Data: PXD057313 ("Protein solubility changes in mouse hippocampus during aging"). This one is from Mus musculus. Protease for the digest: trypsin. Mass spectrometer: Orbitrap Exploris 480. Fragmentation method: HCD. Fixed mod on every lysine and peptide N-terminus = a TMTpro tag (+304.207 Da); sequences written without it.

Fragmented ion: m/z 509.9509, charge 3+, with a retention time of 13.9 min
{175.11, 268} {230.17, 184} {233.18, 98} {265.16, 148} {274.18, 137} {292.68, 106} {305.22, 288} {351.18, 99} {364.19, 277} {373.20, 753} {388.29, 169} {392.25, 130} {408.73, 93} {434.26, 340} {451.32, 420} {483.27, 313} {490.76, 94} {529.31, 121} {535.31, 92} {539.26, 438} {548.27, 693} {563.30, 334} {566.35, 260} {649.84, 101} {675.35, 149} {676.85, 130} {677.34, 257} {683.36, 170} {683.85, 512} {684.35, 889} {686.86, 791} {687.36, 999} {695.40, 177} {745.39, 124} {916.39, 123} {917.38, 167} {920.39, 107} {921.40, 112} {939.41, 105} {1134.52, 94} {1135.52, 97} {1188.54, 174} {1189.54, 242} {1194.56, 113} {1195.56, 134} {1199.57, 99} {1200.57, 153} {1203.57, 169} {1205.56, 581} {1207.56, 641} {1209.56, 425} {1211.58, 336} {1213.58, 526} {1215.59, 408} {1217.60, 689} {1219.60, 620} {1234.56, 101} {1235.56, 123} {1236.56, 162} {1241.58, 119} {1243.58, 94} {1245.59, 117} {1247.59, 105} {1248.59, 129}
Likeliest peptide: EENREDK, probability 99%
Formula: C51[13C]14H108N14[15N]4O23
Monoisotopic mass: 1526.8186 Da
Precursor mass error: +8.0 ppm
Bond coverage: 6 of 6
Organism: Mus musculus
Observed mass: 1526.831 Da
Stretches of unproven order: none
Fragment matches:
- 305.22: whole tag
- 434.26: b1
- 451.32: y1
- 483.27: y5^2+
- 535.31: a2
- 539.26: b6^2+
- 563.30: b2
- 566.35: y2
- 677.34: b3
- 695.40: y3